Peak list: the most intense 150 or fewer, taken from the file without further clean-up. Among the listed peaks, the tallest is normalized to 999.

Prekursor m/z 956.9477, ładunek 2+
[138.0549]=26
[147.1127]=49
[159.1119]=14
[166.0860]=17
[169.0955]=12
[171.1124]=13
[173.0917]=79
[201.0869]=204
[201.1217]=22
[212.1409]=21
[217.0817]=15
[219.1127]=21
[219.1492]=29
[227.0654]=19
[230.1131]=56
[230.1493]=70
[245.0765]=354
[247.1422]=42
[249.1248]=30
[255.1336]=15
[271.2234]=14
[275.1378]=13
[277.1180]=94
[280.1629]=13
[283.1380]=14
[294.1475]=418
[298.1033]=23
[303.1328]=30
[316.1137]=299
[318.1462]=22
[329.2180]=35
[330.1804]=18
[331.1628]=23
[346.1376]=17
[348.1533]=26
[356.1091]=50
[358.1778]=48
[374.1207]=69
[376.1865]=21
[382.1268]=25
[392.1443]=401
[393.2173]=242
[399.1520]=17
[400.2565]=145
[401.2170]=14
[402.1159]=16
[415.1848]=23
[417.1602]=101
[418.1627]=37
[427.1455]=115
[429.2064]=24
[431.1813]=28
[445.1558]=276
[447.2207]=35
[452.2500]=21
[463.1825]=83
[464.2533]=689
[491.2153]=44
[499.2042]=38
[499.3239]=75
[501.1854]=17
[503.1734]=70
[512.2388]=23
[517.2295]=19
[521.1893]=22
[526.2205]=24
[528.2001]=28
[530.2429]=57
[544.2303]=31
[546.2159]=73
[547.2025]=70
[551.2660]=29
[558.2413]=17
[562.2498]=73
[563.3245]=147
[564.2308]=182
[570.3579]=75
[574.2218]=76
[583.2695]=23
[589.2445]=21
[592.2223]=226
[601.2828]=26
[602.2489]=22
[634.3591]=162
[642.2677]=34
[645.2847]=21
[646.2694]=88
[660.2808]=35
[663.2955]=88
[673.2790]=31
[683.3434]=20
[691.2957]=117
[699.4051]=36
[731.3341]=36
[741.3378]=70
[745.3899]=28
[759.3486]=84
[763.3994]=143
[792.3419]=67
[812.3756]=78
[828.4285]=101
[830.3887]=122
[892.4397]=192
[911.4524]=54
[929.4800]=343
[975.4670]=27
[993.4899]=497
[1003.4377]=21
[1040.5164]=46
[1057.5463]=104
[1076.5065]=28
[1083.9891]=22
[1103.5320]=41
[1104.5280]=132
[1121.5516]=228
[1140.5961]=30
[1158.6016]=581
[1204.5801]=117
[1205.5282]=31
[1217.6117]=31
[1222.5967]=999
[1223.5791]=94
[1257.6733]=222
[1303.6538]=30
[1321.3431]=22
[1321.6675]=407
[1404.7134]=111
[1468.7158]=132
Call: AEDEFVTQTEEAVAVM(ox)K
Probability: 0.99
Modified residues: oxidation on M16 | Calculated monoisotopic mass: 1911.8772 Da | Cleavages seen: 15 of 16 | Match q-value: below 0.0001 | Observed mass: 1911.881 Da | Stretches of unproven order: A1-E2
Fragment ions:
* 147.11 = y1
* 171.11 = AV internal
* 173.09 = a2
* 201.09 = b2
* 201.12 = VT internal
* 217.08 = ED-CO internal
* 219.15 = FV-CO internal
* 227.07 = ED-H2O internal
* 230.11 = TQ internal
* 230.15 = y2-CH4SO
* 245.08 = ED internal
* 247.14 = FV internal
* 277.12 = y2-NH3
* 294.15 = y2
* 298.10 = b3-H2O
* 316.11 = b3
* 318.15 = AVM(ox) internal
* 329.22 = y3-CH4SO
* 331.16 = TQT internal
* 356.11 = EDE-H2O internal
* 374.12 = EDE internal
* 376.19 = y3-NH3
* 392.14 = DEF internal
* 393.22 = y3
* 400.26 = y4-CH4SO
* 417.16 = a4
* 418.16 = a4+i
* 427.15 = b4-H2O
* 445.16 = b4
* 464.25 = y4
* 491.22 = DEFV internal
* 499.32 = y5-CH4SO
* 521.19 = EDEF internal
* 563.32 = y5
* 564.23 = a5
* 570.36 = y6-CH4SO
* 592.22 = b5
* 634.36 = y6
* 663.30 = a6
* 673.28 = b6-H2O
* 691.30 = b6
* 699.41 = y7-CH4SO
* 745.39 = y7-H2O
* 763.40 = y7
* 792.34 = b7
* 892.44 = y8
* 993.49 = y9
* 1003.44 = b9-H2O
* 1057.55 = y10-CH4SO
* 1103.53 = y10-H2O
* 1104.53 = y10-NH3
* 1121.55 = y10
* 1158.60 = y11-CH4SO
* 1204.58 = y11-H2O
* 1222.60 = y11
* 1257.67 = y12-CH4SO
* 1303.65 = y12-H2O
* 1321.67 = y12

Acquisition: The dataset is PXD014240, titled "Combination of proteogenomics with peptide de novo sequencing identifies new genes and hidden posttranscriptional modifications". Organism(s): Sordaria macrospora. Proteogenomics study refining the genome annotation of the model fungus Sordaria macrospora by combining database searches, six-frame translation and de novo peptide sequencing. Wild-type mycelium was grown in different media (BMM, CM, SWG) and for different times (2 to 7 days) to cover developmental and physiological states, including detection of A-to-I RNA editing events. Conditions of this sample: strain: R19027 (wild type); genotype: wild type; genome: PRJNA391581; material: mycelium; time: 7 days; medium: BMM liquid medium; method: trypsin digestion, pH 8. Digested with trypsin.